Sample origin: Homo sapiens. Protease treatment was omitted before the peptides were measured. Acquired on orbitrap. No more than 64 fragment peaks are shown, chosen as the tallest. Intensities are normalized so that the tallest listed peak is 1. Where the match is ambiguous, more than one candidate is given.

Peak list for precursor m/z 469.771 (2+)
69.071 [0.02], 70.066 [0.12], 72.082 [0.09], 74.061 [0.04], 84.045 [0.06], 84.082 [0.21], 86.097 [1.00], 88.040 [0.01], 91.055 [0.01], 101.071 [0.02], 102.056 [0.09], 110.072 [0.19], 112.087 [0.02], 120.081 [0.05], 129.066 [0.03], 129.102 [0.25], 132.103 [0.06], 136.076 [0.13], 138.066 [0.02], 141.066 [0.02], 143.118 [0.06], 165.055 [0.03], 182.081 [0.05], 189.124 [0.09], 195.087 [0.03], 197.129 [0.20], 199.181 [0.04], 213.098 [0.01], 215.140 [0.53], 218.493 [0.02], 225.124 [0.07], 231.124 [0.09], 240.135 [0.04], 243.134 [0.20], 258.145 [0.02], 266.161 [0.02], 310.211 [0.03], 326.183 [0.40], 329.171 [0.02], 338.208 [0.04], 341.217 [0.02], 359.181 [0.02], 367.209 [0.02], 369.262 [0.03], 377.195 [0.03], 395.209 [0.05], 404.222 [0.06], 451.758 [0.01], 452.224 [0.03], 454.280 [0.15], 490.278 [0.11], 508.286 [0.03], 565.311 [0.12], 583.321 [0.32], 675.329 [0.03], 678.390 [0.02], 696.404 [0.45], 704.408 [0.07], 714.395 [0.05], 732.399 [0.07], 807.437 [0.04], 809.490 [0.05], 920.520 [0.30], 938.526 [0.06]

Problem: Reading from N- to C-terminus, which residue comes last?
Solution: Leucine or isoleucine, written L/I.

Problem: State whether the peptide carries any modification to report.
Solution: No reportable modification.

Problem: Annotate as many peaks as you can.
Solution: 84.05 is E-H2O immonium, 84.08 is K-NH3 immonium, 86.10 is L/I immonium, 102.06 is a1, 110.07 is H immonium, 132.10 is y1, 189.12 is y2, 195.09 is internal-HG, 215.14 is a2, 225.12 is b2-H2O, 240.14 is internal-EK-H2O, 243.13 is b2, 258.15 is internal-EK, 266.16 is internal-KH, 326.18 is y3, 338.21 is b3-H2O, 404.22 is b7²⁺, 452.22 is internal-EKHG, 454.28 is y4, 508.29 is internal-LEKH, 565.31 is y5-H2O, 583.32 is y5, 678.39 is y6-H2O, 696.40 is y6, 732.40 is b6-H2O, 807.44 is b7, 809.49 is y7, 938.53 is parent

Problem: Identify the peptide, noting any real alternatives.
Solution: ELLEKHGL - 0.99

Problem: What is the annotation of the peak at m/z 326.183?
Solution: Assignment for m/z 326.183: y3, i.e. the last 3 residues (HGL), charge 1+.

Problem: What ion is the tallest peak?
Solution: The ion L/I immonium accounts for m/z 86.097: the immonium ion of leucine or isoleucine.

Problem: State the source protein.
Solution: NBAS subunit of NRZ tethering complex (NBAS, A2RRP1), residues 1048 to 1055.

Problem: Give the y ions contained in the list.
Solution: y1, y2, y3, y4, y5, y6 and y7.